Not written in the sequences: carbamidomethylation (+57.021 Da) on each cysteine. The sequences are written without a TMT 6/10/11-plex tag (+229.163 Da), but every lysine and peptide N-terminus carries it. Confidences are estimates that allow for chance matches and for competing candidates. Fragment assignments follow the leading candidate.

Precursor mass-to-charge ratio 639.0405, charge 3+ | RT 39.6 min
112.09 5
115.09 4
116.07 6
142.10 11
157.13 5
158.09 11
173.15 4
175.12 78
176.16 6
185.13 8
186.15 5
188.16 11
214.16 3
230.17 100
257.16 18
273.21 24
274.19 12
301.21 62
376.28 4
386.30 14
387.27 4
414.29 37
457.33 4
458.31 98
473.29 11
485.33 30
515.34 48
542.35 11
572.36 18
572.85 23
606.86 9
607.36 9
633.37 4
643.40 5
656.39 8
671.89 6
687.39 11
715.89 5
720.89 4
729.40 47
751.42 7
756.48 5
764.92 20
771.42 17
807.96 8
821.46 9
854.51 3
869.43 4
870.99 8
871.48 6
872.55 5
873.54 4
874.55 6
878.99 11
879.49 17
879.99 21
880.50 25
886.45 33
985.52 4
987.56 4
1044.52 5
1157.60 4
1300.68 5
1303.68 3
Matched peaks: y1 (175.12) | y2 (274.19) | y3 (387.27) | y4 (458.31) | y7^2 (515.34) | y8^2 (572.85) | y10^2 (687.39) | y11^2 (715.89) | y12^2 (751.42) | y13^2 (807.96) | b1 (301.21) | b2 (414.29) | b3 (485.33) | b4 (542.35) | b5 (656.39) | b6 (771.42) | b7 (886.45) | b8 (985.52) | b9^2 (671.89) | b10^2 (729.40) | b11^2 (764.92) | b12^2 (821.46) | y1-17 (158.09) | y2-17 (257.16) | b7-17 (869.43) | b10-17^2 (720.89) | a1 (273.21) | a2 (386.30) | a3 (457.33) | precursor-17^3 (633.37) | IA-28 internal (157.13) | IA internal (185.13) | KD internal (473.29) | DVK internal (572.36) | VKDA internal (643.40) | imm R-17 (112.09) | tag ion (230.17)
Likeliest peptide: AIAGNDDVKDAIVR, 0.99
Modifications: only the fixed ones
Monoisotopic mass: 1914.0940 Da
Precursor mass error: +2.9 ppm
Matched intensity: 80%
Bonds covered: 13 of 13
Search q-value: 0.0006
Source protein: Armadillo repeat-containing protein 6 (Armc6, Q8BNU0)
Taxon: Mus musculus
Stretches of unproven order: none

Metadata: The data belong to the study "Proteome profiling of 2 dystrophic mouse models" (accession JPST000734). Material from Mus musculus was analysed. Sample conditions: strain: C57BL/6 background; material: tibialis anterior muscle; health: mixed: healthy and Duchenne muscular dystrophy models; time: 16 weeks of age; multiplexed genotypes: wild type, mdx, mdx52 (3 mice each); fraction: IEF fraction 45. Digest: trypsin. Data were collected with HCD fragmentation on Q Exactive.